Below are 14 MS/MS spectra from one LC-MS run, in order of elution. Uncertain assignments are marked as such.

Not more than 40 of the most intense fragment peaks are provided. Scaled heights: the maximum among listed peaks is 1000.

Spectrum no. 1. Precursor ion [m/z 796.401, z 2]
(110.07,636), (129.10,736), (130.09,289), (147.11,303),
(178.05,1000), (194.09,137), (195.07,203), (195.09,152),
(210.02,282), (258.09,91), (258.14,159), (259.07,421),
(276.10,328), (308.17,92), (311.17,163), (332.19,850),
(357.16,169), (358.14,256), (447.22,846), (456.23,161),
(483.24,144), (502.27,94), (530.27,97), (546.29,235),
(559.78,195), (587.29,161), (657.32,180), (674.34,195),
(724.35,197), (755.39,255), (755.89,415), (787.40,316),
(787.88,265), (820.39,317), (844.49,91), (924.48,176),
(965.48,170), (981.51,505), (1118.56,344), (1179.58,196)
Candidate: QM[Oxidation]VVHGHIQVN[Deamidated]GQK (99%)
Modifications: oxidation on M2 and deamidation on N11 | Intensity explained: 63% | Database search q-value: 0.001 | Protein: Small ribosomal subunit protein uS4 (rpsD, Q9KXP5) | Measured neutral mass: 1590.787 Da
Peak annotations: immonium H 110.07; y1-18 129.10; y1-17 130.09; y1 147.11; b2-18 258.09; y2-17 258.14; b2-17 259.07; b2 276.10; internal GHI 308.17; b3-64 311.17; y3 332.19; b3-18 357.16; b3-17 358.14; y4 447.22; b4-18 456.23; y5 546.29; y10^2+ 559.78; y6-17 657.32; y6 674.34; p-18^2+ 787.40; p-17^2+ 787.88; y8 924.48; y10 1118.56

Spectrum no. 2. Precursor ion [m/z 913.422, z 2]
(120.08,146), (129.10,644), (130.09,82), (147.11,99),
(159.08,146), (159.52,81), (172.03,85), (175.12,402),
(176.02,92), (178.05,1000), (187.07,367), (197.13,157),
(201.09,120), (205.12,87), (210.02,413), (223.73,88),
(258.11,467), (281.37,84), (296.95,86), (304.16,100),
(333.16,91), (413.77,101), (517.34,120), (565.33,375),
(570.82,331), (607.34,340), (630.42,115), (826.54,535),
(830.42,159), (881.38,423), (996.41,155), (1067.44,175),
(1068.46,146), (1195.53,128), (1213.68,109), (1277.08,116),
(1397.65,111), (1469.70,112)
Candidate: GEAVAAMKADGVEYEER as its M+1 isotope (90%)
Modifications: none | Intensity explained: 25% | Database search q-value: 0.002 | Protein: Helicase (SCO1152, Q9KZJ3) | Measured neutral mass: 1824.829 Da (M+1 peak)
Peak annotations: a2 159.08; y1 175.12; b2 187.07; b3 258.11; y2 304.16; y7 881.38; y8 996.41

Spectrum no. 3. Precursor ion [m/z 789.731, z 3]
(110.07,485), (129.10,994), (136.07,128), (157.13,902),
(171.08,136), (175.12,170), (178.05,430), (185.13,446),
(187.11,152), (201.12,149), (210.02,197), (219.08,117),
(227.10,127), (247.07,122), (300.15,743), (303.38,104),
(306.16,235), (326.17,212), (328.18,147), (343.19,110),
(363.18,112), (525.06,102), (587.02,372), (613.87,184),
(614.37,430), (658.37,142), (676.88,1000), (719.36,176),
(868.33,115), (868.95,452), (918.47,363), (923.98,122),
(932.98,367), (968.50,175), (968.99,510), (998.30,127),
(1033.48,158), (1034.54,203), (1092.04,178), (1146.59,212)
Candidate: ALDMAGAPEVHKLDKAGQVEMR as its M+1 isotope (90%)
Modifications: none | Intensity explained: 45% | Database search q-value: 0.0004 | Protein: Tetratricopeptide repeat protein (SCO1790, Q9S210) | Measured neutral mass: 2366.171 Da (M+1 peak)
Peak annotations: immonium H 110.07; a2 157.13; y1 175.12; b2 185.13; internal DM-28 219.08; internal PE 227.10; internal DM 247.07; b3 300.15; y2 306.16; internal PEV 326.17; y15^2+ 868.95; y8 918.47; y17-18^2+ 923.98; y17^2+ 932.98; y18^2+ 968.50; y10 1146.59

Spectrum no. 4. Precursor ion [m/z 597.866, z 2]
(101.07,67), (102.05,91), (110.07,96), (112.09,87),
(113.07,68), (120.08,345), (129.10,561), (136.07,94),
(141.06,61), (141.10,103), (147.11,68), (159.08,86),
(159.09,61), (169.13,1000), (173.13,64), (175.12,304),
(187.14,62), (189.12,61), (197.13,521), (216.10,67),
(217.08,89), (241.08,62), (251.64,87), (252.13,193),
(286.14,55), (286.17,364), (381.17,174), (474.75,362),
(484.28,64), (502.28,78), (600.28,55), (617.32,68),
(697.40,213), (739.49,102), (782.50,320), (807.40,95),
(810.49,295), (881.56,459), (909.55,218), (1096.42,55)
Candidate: not identified
Measured neutral mass: 1193.717 Da

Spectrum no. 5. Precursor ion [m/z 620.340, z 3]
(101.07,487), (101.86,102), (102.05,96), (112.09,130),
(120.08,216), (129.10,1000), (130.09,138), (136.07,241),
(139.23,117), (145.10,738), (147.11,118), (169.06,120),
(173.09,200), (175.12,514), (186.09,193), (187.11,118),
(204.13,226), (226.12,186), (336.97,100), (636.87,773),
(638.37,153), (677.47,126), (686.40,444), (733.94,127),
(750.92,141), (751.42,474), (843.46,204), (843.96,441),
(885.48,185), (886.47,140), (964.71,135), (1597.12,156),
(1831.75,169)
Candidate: TAPWKAALATPIDK[Carbamidomethyl]YR (25%) / TAPWK[Carbamidomethyl]AALATPIDKYR (10%)
These differ only in where the modification sits.
Measured neutral mass: 1857.998 Da
Peak annotations, taking the likeliest candidate: immonium R-17 112.09; immonium Y 136.07; a2 145.10; b2 173.09; y1 175.12; y11^2+ 638.37; y5 751.42; y14^2+ 843.96

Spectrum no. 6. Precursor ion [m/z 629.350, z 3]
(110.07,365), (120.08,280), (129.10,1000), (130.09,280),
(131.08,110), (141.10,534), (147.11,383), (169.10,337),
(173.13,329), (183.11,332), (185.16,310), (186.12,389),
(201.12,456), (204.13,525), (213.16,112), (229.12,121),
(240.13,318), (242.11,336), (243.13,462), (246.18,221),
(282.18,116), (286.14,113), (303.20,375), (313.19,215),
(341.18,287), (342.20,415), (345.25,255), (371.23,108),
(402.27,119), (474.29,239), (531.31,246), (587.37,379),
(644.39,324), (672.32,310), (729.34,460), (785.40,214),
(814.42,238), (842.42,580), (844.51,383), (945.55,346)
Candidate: [Carbamidomethyl]-IKEEDGIVTGTVIEVVK (55%) / IK[Carbamidomethyl]EEDGIVTGTVIEVVK (10%)
These differ only in where the modification sits.
Measured neutral mass: 1885.028 Da
Peak annotations, taking the likeliest candidate: y1-18 129.10; y1-17 130.09; b2-18^2+ 141.10; y1 147.11; y3^2+ 173.13; y2 246.18; b2-17 282.18; internal DGI 286.14; internal VIE 342.20; y3 345.25; internal GIVT 371.23; y4 474.29; y5 587.37; b5 672.32; b6 729.34; a7 814.42; b7 842.42; y8 844.51; y9 945.55

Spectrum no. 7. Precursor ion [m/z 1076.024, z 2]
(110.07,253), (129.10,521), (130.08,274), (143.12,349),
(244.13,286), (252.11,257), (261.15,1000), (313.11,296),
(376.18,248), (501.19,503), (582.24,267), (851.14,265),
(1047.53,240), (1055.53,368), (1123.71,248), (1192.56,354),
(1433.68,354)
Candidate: TSDGGTVVAAVHGGFISFADNK as its M+1 isotope (60%)
Measured neutral mass: 2150.033 Da (M+1 peak)
Peak annotations: immonium H 110.07; y1-18 129.10; y1-17 130.08; y2-17 244.13; y2 261.15; y3 376.18; b6-18 501.19; y10 1055.53; y11 1192.56

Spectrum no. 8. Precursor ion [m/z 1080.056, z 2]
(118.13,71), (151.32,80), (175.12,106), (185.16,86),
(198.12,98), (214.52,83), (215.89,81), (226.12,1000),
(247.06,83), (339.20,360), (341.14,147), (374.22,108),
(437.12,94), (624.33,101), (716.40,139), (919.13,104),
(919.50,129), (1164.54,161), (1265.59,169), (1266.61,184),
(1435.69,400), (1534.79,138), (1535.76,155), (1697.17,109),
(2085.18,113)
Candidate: GIDPQIVGLTGEFDTIQAGAR as its M+1 isotope (90%)
Modifications: none | Intensity explained: 43% | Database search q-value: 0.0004 | Protein: Secreted protein (SCO3966, Q93J40) | Measured neutral mass: 2158.097 Da (M+1 peak)
Peak annotations: y1 175.12; internal PQI 339.20; internal DPQ 341.14; y4 374.22; b6 624.33; y7 716.40; y11 1164.54; y12 1265.59; y14 1435.69; y15 1534.79

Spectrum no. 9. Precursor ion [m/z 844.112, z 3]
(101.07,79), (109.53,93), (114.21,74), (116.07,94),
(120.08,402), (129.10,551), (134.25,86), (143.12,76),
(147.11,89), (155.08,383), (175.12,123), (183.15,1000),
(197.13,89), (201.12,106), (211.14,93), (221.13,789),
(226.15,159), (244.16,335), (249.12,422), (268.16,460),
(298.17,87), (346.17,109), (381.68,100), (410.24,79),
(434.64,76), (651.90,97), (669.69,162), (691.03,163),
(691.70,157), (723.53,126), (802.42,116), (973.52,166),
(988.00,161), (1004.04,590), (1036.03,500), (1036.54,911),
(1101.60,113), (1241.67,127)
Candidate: TFPIPGLAEQGIGM[Oxidation]KGIEESIGLR as its M+1 isotope (80%) / TFPIPGLAEQ[Deamidated]GIGM[Oxidation]KGIEESIGLR (5%)
Deamidation and a 13C precursor both add about 1 Da.
Protein: Oxidoreductase (SCO3092, Q8CJX7) | Measured neutral mass: 2529.314 Da (M+1 peak)
Peak annotations, taking the likeliest candidate: immonium Q 101.07; immonium F 120.08; y1 175.12; a2 221.13; b2 249.12; internal IPG 268.16; b3 346.17; y15^2+ 802.42; y9 973.52; y20-64^2+ 1004.04; y20^2+ 1036.03; b10-18 1036.54; y12-64 1241.67

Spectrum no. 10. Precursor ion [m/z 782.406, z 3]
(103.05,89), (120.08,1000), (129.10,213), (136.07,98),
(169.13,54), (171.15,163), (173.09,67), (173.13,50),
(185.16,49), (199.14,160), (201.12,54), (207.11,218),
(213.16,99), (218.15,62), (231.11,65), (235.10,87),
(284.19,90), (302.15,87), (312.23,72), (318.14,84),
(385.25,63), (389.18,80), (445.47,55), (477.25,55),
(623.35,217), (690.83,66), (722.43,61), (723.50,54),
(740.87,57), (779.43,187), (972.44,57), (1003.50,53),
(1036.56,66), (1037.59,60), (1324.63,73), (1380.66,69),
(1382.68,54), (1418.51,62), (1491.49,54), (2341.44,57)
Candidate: FSFTALVVVGDGDGTVGVGYGKAK as its M+1 isotope (90%)
Modifications: none | Intensity explained: 70% | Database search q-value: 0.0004 | Protein: Small ribosomal subunit protein uS5 (rpsE, P46790) | Measured neutral mass: 2344.196 Da (M+1 peak)
Peak annotations: immonium F 120.08; y1-18 129.10; immonium Y 136.07; internal VV-28 171.15; internal TA 173.09; internal LV-28 185.16; internal VV 199.14; y2-17 201.12; a2 207.11; internal LV 213.16; y2 218.15; b2 235.10; internal ALV 284.19; internal LVV 312.23; y6 623.35; y15^2+ 690.83; y8 779.43; y11 1036.56; y15 1380.66

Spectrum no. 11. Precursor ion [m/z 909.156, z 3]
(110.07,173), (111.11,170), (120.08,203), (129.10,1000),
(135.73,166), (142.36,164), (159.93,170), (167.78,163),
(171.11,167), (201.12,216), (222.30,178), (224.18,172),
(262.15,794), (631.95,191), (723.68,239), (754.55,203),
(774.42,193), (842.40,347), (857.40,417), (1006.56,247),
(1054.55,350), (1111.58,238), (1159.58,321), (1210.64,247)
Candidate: RVENVEDVLGVGAKVQVEIAEIDSR as its M+1 isotope (90%)
Modifications: none | Intensity explained: 43% | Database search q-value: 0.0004 | Protein: Polyribonucleotide nucleotidyltransferase (pnp, Q8CJQ6) | Measured neutral mass: 2724.446 Da (M+1 peak)
Peak annotations: b2-17^2+ 120.08; internal LG 171.11; y2 262.15; b15-18^2+ 774.42; b7 842.40; b9 1054.55; b10 1111.58; y10 1159.58; b11 1210.64

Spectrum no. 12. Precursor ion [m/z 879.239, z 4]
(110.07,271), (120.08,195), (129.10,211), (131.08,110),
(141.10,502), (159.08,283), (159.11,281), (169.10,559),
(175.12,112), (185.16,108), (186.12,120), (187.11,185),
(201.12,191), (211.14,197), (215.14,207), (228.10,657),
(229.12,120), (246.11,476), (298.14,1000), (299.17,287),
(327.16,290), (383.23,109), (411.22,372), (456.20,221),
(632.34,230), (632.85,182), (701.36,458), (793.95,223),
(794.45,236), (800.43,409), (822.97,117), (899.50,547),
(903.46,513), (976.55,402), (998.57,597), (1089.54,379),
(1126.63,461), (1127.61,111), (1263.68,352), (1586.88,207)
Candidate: TGSVELPAEIFGVEK[Carbamidomethyl]ISIPLIHQVVVAQNAAAR (25%) / TGSVELPAEIFGVE[Carbamidomethyl]KISIPLIHQVVVAQNAAAR (5%) / TGSVELPAE[Carbamidomethyl]IFGVEKISIPLIHQVVVAQNAAAR (5%)
These differ only in where the modification sits.
Measured neutral mass: 3512.927 Da
Peak annotations, taking the likeliest candidate: immonium H 110.07; immonium F 120.08; a2 131.08; internal PA-28 141.10; b2 159.08; internal SV-28 159.11; internal PA 169.10; y1 175.12; internal SV 187.11; internal IS 201.12; internal LP 211.14; b3-18 228.10; internal VE 229.12; b3 246.11; internal PAE 298.14; internal VAQ 299.17; b4-18 327.16; internal ELPA 411.22; b5-18 456.20; y12^2+ 632.34; y7 701.36; y15^2+ 793.95; y15^2+ isotope 794.45; y8 800.43; y9 899.50; y27^3+ 976.55; y10 998.57; y11 1126.63; y12 1263.68

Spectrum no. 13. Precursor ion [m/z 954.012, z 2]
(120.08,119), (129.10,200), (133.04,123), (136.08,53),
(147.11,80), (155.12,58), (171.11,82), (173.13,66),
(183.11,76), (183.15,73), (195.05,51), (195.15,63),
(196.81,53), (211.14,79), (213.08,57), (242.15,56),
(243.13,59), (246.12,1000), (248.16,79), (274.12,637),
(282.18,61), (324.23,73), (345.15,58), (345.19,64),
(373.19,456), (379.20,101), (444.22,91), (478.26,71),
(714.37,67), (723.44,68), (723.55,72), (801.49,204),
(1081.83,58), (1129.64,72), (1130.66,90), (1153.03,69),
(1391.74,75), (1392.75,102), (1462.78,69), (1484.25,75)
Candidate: C[Carbamidomethyl]LVAAFDGGLTPLLVMTK as its M+1 isotope (99%)
Modifications: carbamidomethylation on C1 | Intensity explained: 72% | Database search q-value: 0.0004 | Protein: Small ribosomal subunit biogenesis GTPase RsgA (rsgA, Q9K4A8) | Measured neutral mass: 1906.009 Da (M+1 peak)
Peak annotations: immonium F 120.08; y1-18 129.10; a1 133.04; y1 147.11; internal VA 171.11; internal PL-28 183.15; internal PL 211.14; internal VAA 242.15; a2 246.12; y2 248.16; b2 274.12; internal PLL 324.23; a3 345.19; b3 373.19; y3 379.20; b4 444.22; y7 801.49; y13 1391.74; y14 1462.78

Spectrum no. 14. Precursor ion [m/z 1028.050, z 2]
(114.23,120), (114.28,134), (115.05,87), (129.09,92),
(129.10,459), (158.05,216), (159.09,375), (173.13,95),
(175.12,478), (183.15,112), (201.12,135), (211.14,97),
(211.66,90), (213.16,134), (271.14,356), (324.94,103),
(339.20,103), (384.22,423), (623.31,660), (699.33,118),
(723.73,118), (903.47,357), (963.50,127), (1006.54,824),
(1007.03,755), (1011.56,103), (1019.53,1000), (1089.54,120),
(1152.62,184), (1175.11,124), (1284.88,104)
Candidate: [Carbamyl]-NLLLVVDRADEAAWLSAR (40%)
Measured neutral mass: 2054.085 Da
Peak annotations: b1 158.05; immonium W 159.09; internal LS-28 173.13; y1 175.12; internal LS 201.12; internal LV 213.16; b2 271.14; b3 384.22; y11^2+ 623.31; y8 903.47; p-17^2+ 1019.53; y10 1089.54; b10 1152.62

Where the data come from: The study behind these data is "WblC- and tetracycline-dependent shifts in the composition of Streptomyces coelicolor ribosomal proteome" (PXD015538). Sample origin: Streptomyces coelicolor A3(2). The study tests whether the antibiotic-responsive transcription factor WblC (WhiB7) changes the protein composition of ribosomes during tetracycline stress in Streptomyces coelicolor. 70S ribosome fractions from untreated wild type, tetracycline-treated wild type and tetracycline-treated ΔwblC cells were compared by label-free quantitative proteomics. Sample details: strain: A3(2); material: 70S ribosome fraction; genotype: wild type; treatment: untreated. The peptides come from proteins digested with trypsin. Which instrument and fragmentation? Q Exactive and HCD.